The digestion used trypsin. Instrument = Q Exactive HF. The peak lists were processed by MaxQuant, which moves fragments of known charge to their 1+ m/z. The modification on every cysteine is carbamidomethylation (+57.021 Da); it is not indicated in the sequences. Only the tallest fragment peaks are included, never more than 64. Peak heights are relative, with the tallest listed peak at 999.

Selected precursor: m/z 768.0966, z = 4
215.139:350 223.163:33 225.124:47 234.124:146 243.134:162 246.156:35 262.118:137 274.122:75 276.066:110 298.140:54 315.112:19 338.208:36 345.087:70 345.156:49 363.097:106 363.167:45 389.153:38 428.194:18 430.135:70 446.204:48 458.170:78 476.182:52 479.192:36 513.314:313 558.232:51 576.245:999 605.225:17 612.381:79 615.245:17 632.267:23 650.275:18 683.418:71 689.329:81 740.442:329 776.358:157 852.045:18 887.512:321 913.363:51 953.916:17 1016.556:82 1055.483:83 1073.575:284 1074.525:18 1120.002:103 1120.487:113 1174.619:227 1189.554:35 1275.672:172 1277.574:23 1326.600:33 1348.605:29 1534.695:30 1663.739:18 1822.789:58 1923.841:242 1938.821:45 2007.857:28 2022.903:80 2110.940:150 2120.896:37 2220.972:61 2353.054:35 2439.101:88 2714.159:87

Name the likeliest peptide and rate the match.
EIICDSIESVTCAQHHDANISIPGCDK
P(correct): 0.99

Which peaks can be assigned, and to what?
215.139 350 a2
223.163 33 unassigned
225.124 47 b2-H2O
234.124 146 unassigned
243.134 162 b2
246.156 35 unassigned
262.118 137 unassigned
274.122 75 internal IC
276.066 110 internal CD
298.140 54 unassigned
315.112 19 internal PGC
338.208 36 b3-H2O
345.087 70 internal CDS-H2O
345.156 49 unassigned
363.097 106 internal CDS
363.167 45 unassigned
389.153 38 unassigned
428.194 18 internal IPGC
430.135 70 unassigned
446.204 48 unassigned
458.170 78 unassigned
476.182 52 internal ICDS
479.192 36 y4
513.314 313 unassigned
558.232 51 y5-H2O
576.245 999 y5
605.225 17 unassigned
612.381 79 unassigned
615.245 17 unassigned
632.267 23 unassigned
650.275 18 unassigned
683.418 71 unassigned
689.329 81 y6
740.442 329 unassigned
776.358 157 y7
852.045 18 y23+++
887.512 321 unassigned
913.363 51 unassigned
953.916 17 y17-NH3++
1016.556 82 unassigned
1055.483 83 y19++
1073.575 284 unassigned
1074.525 18 y10
1120.002 103 y20++
1120.487 113 unassigned
1174.619 227 unassigned
1189.554 35 y11
1275.672 172 unassigned
1277.574 23 y23++
1326.600 33 y12
1348.605 29 unassigned
1534.695 30 unassigned
1663.739 18 unassigned
1822.789 58 y16
1923.841 242 y17
1938.821 45 unassigned
2007.857 28 unassigned
2022.903 80 y18
2110.940 150 unassigned
2120.896 37 unassigned
2220.972 61 y20-H2O
2353.054 35 unassigned
2439.101 88 y22
2714.159 87 y24

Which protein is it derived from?
dihydroxy-acid dehydratase (VDGE_09671, A0A444S775), residues 133 to 159 (shared; other genes: 1).

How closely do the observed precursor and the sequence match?
Error in ppm: -2.1 (calculated m/z 768.0982).

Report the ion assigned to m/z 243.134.
m/z 243.134 = b2; the first 2 residues (EI), charge 1+.